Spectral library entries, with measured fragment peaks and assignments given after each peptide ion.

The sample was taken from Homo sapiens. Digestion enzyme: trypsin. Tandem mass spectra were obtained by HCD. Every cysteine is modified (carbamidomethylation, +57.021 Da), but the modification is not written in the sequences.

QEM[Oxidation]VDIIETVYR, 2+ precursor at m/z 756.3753
101.071(7) a1
102.056(6) immonium E
120.081(17)
129.102(6)
136.075(21) immonium Y
167.081(8)
175.119(50) y1
195.077(7)
212.103(30)
213.087(7)
219.116(9)
233.129(6)
240.098(27) b2-H2O
241.082(21) b2-NH3
312.155(6)
321.156(10) y2-NH3
323.135(8)
324.119(9)
338.179(8) y2
386.137(7)
388.117(100) b3-NH3
395.192(7)
459.193(6)
473.284(8)
487.187(7) b4-NH3
537.229(17)
538.297(34) y4
602.217(6) b5-NH3
667.340(33) y5
668.327(7) b6-CH4SO
715.370(25)
715.861(10)
780.420(57) y6
787.404(8)
858.440(10)
893.510(50) y7
1008.535(62) y8
1009.553(6)
1107.591(31) y9
1190.625(20)
Confidence in the match: secure

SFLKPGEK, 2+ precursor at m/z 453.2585
70.066(16) immonium P
72.081(40)
74.061(7)
84.045(5) immonium E-H2O
84.081(26) immonium K-NH3
86.097(100) immonium L/I
87.056(12)
87.080(5)
102.056(8) immonium E
110.072(6)
112.087(4)
120.081(34) immonium F
129.102(37) y1-H2O
130.086(13) y1-NH3
147.113(15) y1
159.113(6)
175.119(13)
207.113(94) a2
215.139(11)
219.150(10)
235.106(23) b2
241.082(4)
242.186(5) internal-LK
243.134(5)
246.156(8)
276.168(11)
284.124(9) internal-PGE
291.165(7)
333.177(4) y3
404.251(5)
405.211(6)
412.220(8) y4-H2O
429.245(6)
430.230(50) y4
490.242(6)
506.258(4)
558.323(13) y5
662.336(6)
671.408(17) y6
791.380(5)
Confidence in the match: probable

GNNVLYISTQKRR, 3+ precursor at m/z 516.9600
127.050(7)
129.102(4)
136.076(9) immonium Y
147.112(3)
155.045(6) b2-NH3
172.072(14) b2
175.118(12) y1
186.124(6) internal-NV-CO
214.118(4) internal-NV
249.159(8) internal-LY-CO
258.119(3) a3
258.145(3)
269.087(10) b3-NH3
277.154(6) internal-LY
286.114(10) b3
323.134(13)
340.160(7)
357.187(5) a4
368.156(3) b4-NH3
385.181(4) b4
388.229(5) y6++
436.213(4)
444.771(18) y7++
459.757(4)
468.264(7)
494.264(5)
499.284(5)
505.608(7)
508.283(5)
526.303(51) y8++
573.839(3) y9-H2O++
574.333(7) y9-NH3++
582.845(100) y9++
587.837(7)
632.379(27) y10++
680.888(8) y11-NH3++
689.400(23) y11++
751.907(3)
758.428(7) y6-NH3
871.508(3) y7-NH3
Confidence in the match: secure

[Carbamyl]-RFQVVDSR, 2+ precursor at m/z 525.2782
101.071(3) immonium Q
102.055(3)
104.053(3)
110.072(3)
112.087(3) immonium R-NH3
115.087(2)
120.081(6) immonium F
129.102(6)
136.076(5)
136.090(3)
137.116(5)
155.082(2)
158.092(3) y1-NH3
173.092(5)
173.128(6)
175.119(8) y1
183.088(2)
185.127(7)
200.114(3) b1
200.139(2) internal-QV-CO
201.087(4)
201.124(3)
207.113(3)
228.134(2) internal-QV
229.093(2)
245.124(3) y2-NH3
262.151(100) y2
263.166(11)
265.118(3)
476.246(2) y4
495.263(3)
503.775(20)
516.273(2) precursor-H2O++
516.765(28) precursor-NH3++
673.365(3)
706.372(3)
745.399(5)
771.378(11) b6-NH3
788.404(43) b6
850.442(3) y7
Confidence in the match: secure